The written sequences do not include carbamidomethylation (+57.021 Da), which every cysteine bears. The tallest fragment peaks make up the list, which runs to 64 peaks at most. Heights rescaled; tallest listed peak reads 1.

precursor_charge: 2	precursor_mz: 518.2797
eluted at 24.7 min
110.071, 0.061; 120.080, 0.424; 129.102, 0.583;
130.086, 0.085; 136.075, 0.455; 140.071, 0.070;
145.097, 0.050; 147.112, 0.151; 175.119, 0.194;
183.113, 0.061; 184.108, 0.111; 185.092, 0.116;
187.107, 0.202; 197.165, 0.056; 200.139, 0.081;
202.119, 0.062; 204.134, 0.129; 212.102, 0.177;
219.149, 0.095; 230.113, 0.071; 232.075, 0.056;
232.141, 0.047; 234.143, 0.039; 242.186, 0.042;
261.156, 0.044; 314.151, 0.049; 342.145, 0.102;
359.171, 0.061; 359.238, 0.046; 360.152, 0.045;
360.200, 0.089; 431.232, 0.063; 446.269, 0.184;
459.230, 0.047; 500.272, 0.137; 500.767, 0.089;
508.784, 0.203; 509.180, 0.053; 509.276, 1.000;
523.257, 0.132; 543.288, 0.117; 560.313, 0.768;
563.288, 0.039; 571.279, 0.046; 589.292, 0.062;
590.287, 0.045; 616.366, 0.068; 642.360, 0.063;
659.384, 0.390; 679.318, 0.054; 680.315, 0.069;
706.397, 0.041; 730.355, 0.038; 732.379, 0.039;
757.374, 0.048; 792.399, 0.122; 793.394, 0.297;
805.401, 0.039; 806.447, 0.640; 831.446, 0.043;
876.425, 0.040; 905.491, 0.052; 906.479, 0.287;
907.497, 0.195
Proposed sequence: QTFVNSAIR
Conf.: 99%
Formula: C45H74N14O14
Calculated monoisotopic mass: 1034.5509 Da
Precursor error: -5.8 ppm
Explained intensity: 49%
Cleavages seen: 7 of 8
Protein: Chitotriosidase-1 (CHIT1, Q13231)
Location: 117-125
Protein's organism: Homo sapiens
Measured neutral mass: 1034.545 Da
Identified fragments: 175.119 = y1, 359.238 = y3, 446.269 = y4, 560.313 = y5, 659.384 = y6, 806.447 = y7, 907.497 = y8, 230.113 = b2, 590.287 = b5, 543.288 = y5-NH3, 642.360 = y6-NH3, 212.102 = b2-H2O, 359.171 = b3-H2O, 360.152 = b3-NH3, 459.230 = b4-NH3, 730.355 = b7-H2O, 202.119 = a2, 509.276 = p-H2O²⁺, 120.080 = immonium F

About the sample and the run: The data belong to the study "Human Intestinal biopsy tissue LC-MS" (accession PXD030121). Organism(s): Homo sapiens. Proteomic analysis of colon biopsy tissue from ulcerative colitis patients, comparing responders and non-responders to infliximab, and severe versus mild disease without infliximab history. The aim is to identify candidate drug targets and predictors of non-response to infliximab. The protein sample was treated with trypsin for digestion. For these measurements the instrument was Orbitrap Exploris 480 and fragmentation was done by HCD.